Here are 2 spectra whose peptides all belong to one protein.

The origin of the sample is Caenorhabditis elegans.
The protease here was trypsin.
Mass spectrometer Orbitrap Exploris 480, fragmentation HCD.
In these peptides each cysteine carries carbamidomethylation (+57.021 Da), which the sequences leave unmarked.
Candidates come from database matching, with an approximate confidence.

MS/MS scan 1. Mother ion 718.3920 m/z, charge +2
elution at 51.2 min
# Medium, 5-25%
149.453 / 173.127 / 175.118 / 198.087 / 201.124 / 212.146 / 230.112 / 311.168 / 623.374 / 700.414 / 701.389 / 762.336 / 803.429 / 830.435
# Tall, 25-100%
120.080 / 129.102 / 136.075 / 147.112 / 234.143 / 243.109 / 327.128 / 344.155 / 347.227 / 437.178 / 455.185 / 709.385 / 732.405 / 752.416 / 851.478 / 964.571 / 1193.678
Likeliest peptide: QNTQIVEYLLSK
Conf.: 99%
Peak labels: y1-H2O = 129.102; immonium Y = 136.075; y1 = 147.112; internal-LS-CO = 173.127; internal-LS = 201.124; internal-TQ = 230.112; y2 = 234.143; b2 = 243.109; b3-NH3 = 327.128; b3 = 344.155; y3 = 347.227; b4-NH3 = 455.185; y5 = 623.374; precursor-H2O²⁺ = 709.385; y6 = 752.416; y7 = 851.478; y8 = 964.571; y10 = 1193.678

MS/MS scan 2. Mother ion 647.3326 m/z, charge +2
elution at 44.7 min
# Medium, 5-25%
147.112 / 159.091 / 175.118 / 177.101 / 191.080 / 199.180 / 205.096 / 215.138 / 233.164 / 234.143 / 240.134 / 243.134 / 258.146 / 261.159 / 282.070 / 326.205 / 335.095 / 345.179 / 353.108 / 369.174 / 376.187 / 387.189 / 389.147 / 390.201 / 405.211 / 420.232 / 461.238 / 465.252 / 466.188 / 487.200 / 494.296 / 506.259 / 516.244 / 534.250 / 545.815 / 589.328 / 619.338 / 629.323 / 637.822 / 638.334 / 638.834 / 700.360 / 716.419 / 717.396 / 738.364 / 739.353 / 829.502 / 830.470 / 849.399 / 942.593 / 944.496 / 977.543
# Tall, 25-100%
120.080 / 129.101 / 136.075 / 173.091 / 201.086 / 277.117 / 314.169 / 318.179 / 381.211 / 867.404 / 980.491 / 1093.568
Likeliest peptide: AEIIEEDIFSK
Conf.: 99%
Peak labels: immonium F = 120.080; y1-H2O = 129.101; y1 = 147.112; a2 = 173.091; b2 = 201.086; internal-EI-CO = 215.138; internal-IF-CO = 233.164; y2 = 234.143; internal-EI = 243.134; internal-IF = 261.159; b3 = 314.169; internal-DIF = 376.187; y3 = 381.211; internal-IEED = 487.200; y4 = 494.296; y6 = 738.364; y7-H2O = 849.399; y7 = 867.404; y8 = 980.491; y9 = 1093.568

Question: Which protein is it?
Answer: BRCA1-associated RING domain protein 1 (brd-1, Q21209).

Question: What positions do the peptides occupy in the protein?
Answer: AEIIEEDIFSK (262-272), QNTQIVEYLLSK (425-436).

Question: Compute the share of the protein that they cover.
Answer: 3% coverage, from 23 of 702 residues.